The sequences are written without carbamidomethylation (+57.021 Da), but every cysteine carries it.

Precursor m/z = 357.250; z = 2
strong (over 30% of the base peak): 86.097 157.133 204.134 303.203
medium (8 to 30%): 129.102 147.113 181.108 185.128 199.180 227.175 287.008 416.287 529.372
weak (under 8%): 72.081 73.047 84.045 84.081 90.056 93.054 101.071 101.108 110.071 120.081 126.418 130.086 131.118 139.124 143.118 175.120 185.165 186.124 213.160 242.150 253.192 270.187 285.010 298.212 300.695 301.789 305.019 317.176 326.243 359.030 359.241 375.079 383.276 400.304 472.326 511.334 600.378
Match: ALIIVGK
Probability: 99%
Alternatives: none
Modified residues: none; Formula: C34H64N8O8; Theoretical neutral mass: 712.4847 Da; Intensity explained: 81%; Cleavages seen: 5 of 6; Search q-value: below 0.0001; Protein: Uncharacterized protein (SMACR_03347, A0A8S8ZL58); Residues: 83-89; Species: Sordaria macrospora; Neutral mass: 712.485 Da; Stretches of unproven order: A1-L2
Matched peaks:
72.081 imm(V)
84.081 imm(K-NH3)
86.097 imm(L/I)
101.108 imm(K)
129.102 y1-H2O
130.086 y1-NH3
147.113 y1
157.133 a2
185.128 b2
185.165 IV-CO internal
186.124 y2-H2O
199.180 LI-CO internal
204.134 y2
213.160 IV internal
227.175 LI internal
298.212 b3
303.203 y3
326.243 IIV internal
416.287 y4
529.372 y5

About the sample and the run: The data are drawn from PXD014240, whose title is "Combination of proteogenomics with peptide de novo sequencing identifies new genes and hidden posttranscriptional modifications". The sample originates from Sordaria macrospora. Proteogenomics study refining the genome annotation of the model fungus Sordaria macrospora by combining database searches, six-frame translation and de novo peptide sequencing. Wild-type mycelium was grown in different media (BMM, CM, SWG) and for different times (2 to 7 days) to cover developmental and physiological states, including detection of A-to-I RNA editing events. Proteins were proteolysed with trypsin.